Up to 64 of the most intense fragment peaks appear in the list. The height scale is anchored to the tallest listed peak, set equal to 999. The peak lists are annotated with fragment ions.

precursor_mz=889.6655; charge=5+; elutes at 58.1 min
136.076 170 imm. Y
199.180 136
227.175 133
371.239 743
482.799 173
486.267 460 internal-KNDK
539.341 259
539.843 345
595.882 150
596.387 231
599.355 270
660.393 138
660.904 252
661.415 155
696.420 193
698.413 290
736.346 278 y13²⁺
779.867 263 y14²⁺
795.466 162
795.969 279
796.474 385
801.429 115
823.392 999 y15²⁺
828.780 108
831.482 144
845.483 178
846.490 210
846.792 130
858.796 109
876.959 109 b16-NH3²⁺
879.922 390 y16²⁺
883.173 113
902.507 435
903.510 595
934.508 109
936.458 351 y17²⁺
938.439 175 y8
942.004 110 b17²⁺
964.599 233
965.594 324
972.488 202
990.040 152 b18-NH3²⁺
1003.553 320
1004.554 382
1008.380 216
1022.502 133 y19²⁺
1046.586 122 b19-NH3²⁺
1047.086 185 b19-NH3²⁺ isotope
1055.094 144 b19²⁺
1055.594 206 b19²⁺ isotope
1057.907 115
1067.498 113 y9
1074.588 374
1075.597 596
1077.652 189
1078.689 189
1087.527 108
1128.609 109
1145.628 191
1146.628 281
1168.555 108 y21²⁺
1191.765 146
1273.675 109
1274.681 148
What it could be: {"QKAEADKNDKSVKDLVILLYETALLSSGFSLEDPQTHANR": 0.90}
Calculated monoisotopic mass: 4443.2922 Da | Precursor error: -0.2 ppm | Organism: Homo sapiens | Neutral mass: 4443.291 Da

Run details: Sample species: Homo sapiens. Protease used: trypsin. Frag. method: HCD.